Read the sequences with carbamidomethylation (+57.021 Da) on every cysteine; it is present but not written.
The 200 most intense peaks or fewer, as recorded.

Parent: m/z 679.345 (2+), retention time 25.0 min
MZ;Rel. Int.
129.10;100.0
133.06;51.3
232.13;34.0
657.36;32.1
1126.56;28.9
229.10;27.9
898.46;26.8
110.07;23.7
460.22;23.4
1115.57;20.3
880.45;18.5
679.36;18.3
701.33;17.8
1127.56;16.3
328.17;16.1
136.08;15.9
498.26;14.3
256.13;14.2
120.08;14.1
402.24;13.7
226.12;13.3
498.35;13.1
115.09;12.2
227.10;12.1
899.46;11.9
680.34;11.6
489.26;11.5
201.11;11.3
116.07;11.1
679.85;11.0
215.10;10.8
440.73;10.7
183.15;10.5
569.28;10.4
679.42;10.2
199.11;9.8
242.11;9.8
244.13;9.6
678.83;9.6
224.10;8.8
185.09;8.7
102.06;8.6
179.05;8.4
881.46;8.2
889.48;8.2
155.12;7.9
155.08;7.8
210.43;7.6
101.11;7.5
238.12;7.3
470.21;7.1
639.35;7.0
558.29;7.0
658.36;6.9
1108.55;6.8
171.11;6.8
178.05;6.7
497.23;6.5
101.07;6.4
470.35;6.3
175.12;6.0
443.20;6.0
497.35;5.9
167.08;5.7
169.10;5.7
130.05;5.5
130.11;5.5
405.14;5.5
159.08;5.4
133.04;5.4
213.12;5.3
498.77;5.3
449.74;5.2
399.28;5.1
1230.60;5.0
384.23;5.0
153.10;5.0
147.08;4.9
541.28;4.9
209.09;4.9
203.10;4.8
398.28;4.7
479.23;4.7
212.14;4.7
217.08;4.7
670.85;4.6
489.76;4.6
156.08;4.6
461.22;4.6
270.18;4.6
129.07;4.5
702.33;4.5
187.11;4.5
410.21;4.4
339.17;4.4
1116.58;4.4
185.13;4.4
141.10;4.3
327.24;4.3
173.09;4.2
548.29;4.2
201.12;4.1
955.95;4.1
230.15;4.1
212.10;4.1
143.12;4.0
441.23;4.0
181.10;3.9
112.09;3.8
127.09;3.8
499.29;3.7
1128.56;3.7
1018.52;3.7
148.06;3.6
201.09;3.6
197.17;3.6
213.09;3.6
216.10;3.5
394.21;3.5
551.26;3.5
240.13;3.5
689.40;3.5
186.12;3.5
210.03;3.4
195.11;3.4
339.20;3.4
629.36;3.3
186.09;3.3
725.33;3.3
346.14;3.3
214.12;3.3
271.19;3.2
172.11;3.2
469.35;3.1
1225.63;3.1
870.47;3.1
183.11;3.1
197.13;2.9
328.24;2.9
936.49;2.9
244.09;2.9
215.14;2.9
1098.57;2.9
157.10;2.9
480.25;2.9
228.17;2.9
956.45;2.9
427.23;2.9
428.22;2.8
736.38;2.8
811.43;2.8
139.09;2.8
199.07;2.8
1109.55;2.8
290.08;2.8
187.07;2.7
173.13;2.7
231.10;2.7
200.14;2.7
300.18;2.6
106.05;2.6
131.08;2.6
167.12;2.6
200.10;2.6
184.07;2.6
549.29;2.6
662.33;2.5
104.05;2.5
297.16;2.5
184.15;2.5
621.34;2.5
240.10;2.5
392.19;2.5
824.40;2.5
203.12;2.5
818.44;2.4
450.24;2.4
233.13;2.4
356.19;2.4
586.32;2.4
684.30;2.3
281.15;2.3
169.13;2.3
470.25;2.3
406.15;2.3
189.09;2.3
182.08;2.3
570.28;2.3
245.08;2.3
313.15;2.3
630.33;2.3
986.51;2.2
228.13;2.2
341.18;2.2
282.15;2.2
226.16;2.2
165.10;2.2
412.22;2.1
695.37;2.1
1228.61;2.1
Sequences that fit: {"KTTAPSAPGSPMVN": "very high, 99%"}
Formula: C57H96N16O20S | Theoretical neutral mass: 1356.6708 Da | Explained intensity: 41% | Bonds covered: 10 of 13 | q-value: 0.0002 | Precursor neutral mass: 1356.675 Da
Assigned peaks: a1 at 101.11, M immonium at 104.05, y1 at 133.06, b2-H2O at 212.14, b2-NH3 at 213.12, y2-H2O at 214.12, y2-NH3 at 215.10, internal-PGS-H2O at 224.10, internal-APG at 226.12, b2 at 230.15, y2 at 232.13, y2 iso1 at 233.13, internal-APS-H2O at 238.12, internal-PGS at 242.11, internal-APS at 256.13, internal-SAPG at 313.15, internal-PMV at 328.17, internal-PGSP at 339.17, y3-NH3 at 346.14, b4-H2O at 384.23, b4 at 402.24, internal-PSAPG at 410.21, b10-H2O++ at 440.73, b10-H2O++ iso1 at 441.23, y4-NH3 at 443.20, b10++ at 449.74, b10++ iso1 at 450.24, y4 at 460.22, y4 iso1 at 461.22, internal-PGSPM at 470.21, b11-H2O++ at 489.26, b11-H2O++ iso1 at 489.76, internal-PSAPGS at 497.23, b11++ at 498.26, b11++ iso1 at 498.77, b5 at 499.29, internal-PGSPMV at 569.28, internal-PGSPMV iso1 at 570.28, b6 at 586.32, a7 at 629.36, b7-H2O at 639.35, b7 at 657.36, b7 iso1 at 658.36, y7-NH3 at 684.30, y7 at 701.33, y7 iso1 at 702.33, b9 at 811.43, a10 at 870.47, b10-H2O at 880.45, b10-H2O iso1 at 881.46, b10 at 898.46, b10 iso1 at 899.46, a12 at 1098.57, b12-H2O at 1108.55, b12-H2O iso1 at 1109.55, b12 at 1126.56, b12 iso1 at 1127.56, b12 iso2 at 1128.56, b13 at 1225.63

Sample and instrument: Source species: Macrostomum lignano. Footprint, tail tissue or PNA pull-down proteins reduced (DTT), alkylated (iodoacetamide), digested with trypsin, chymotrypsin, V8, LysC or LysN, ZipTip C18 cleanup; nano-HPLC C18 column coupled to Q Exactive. Experimental condition: strain: DV1; material: tail tissue; extract: deglycosylated. The proteins had been digested by Lys-N. Instrument: Q Exactive (fragmentation by HCD).